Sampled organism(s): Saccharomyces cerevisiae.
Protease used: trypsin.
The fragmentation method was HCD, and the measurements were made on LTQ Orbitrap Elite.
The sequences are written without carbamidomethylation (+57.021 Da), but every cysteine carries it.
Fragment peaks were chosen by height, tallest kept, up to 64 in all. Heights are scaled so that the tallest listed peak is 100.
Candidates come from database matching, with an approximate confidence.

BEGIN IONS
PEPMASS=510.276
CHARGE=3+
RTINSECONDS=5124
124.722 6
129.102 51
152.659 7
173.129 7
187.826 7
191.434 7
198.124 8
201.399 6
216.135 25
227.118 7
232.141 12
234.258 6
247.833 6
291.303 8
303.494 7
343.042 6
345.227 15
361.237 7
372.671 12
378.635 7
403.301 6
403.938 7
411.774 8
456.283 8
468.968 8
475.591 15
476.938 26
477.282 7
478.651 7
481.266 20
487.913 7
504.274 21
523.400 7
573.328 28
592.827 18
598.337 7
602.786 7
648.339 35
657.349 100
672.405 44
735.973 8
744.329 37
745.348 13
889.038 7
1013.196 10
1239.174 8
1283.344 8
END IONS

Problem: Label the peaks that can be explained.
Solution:
y10 2+	657.349
y5	672.405
b6	744.329
y10-H2O 2+	648.339
b2	216.135
precursor-H2O 3+	504.274
y11 3+	481.266
y9 2+	592.827
y3	345.227
b6 2+	372.671
y2	232.141
b2-H2O	198.124

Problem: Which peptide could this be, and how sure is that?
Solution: SKEFDHIVK(+100.02)IGR (99%)